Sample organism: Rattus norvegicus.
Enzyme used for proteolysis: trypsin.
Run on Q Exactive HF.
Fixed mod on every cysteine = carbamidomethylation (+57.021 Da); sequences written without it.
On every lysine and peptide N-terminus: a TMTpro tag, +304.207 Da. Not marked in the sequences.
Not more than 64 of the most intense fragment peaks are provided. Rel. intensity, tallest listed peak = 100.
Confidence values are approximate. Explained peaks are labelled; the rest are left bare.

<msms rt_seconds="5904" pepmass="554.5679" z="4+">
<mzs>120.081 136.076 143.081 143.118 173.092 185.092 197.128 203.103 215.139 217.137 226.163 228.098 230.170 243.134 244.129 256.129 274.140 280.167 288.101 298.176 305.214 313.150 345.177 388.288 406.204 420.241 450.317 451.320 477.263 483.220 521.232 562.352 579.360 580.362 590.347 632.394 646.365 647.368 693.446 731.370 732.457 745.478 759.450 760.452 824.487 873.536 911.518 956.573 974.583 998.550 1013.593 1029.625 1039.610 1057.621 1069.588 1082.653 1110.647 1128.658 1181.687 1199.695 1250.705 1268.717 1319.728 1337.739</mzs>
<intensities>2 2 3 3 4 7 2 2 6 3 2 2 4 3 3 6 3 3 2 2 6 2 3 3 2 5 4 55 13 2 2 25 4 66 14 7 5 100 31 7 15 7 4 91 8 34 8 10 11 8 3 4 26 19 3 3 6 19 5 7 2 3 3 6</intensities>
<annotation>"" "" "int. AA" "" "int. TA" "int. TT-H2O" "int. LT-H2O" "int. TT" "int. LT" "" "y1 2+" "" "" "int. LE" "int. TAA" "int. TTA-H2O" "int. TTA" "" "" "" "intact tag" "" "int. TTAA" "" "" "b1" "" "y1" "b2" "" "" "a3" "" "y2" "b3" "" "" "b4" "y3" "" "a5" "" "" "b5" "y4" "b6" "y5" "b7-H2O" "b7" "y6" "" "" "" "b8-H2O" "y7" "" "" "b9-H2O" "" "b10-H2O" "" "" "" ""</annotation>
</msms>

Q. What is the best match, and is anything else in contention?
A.
* DGLGILTTAASSMLEK (confident)

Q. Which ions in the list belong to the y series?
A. y1, y2, y3, y4, y5, y6 and y7.

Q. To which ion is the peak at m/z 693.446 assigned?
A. Peak m/z 693.446 -> y3: the last 3 residues (LEK), charge 1+.

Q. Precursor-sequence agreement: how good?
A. Calc. m/z 554.5679, error -0.1 ppm.

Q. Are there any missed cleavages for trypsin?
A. None present.